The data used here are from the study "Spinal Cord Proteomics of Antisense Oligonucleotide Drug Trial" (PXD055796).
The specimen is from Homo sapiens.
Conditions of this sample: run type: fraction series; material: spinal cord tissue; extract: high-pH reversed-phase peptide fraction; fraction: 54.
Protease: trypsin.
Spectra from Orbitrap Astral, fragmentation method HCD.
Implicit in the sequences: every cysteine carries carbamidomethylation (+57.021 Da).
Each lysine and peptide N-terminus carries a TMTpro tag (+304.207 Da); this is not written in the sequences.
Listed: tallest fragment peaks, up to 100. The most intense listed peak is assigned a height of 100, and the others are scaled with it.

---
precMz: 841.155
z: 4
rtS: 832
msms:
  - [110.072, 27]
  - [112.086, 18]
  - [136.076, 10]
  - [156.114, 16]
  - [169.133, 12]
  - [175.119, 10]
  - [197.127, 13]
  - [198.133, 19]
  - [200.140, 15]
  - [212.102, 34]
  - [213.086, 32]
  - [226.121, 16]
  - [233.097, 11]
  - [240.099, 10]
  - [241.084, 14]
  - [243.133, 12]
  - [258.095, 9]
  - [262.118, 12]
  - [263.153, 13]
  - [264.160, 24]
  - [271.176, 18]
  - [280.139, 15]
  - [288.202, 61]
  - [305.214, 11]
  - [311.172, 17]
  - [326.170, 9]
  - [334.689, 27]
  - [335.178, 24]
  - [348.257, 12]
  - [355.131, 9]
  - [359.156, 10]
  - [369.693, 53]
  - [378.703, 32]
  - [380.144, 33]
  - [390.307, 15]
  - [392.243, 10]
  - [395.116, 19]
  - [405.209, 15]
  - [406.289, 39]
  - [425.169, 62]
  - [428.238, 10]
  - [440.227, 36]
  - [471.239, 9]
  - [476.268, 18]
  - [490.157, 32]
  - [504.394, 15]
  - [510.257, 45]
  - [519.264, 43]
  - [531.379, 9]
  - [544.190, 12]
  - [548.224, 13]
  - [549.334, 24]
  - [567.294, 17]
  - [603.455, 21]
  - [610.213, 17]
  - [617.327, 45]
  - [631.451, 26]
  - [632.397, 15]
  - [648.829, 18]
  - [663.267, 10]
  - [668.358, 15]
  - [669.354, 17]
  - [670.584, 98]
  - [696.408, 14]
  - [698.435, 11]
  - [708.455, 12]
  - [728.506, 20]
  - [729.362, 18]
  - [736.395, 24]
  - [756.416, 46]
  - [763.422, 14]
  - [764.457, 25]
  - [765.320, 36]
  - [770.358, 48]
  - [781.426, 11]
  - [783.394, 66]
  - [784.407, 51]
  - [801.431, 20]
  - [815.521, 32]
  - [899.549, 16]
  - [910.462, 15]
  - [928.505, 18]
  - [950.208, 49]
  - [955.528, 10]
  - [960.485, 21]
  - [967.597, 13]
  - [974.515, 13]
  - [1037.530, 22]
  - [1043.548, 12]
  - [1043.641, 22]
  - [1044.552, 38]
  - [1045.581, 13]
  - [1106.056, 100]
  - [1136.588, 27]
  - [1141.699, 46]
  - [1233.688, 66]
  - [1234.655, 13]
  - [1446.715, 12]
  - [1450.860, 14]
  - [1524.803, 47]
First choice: SYNNIFTTSNEEPDPDPVQELTYDLR, probability 90%
PTMs: only the fixed ones
Chemical formula: C141[13C]7H222N34[15N]2O53
Calculated monoisotopic mass: 3360.5959 Da
Explained intensity: 18%
Bond coverage: 10 of 25
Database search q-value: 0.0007
Protein's organism: Homo sapiens
Residues whose order the peaks leave open: Y2-N3, I5-F6, T7-N10, E11-D16, Q19-D24
What each peak is:
b4: 783.39
y2: 288.20
y8-H2O^2: 510.26
y10^2: 617.33
y8^2: 519.26
y9: 1136.59
y8: 1037.53
imm. R-NH3: 112.09
y2-NH3: 271.18
b3: 669.35
b6: 1043.55
b10: 1446.72
cleaved tag: 305.21
y1: 175.12
b1: 392.24
imm. Y: 136.08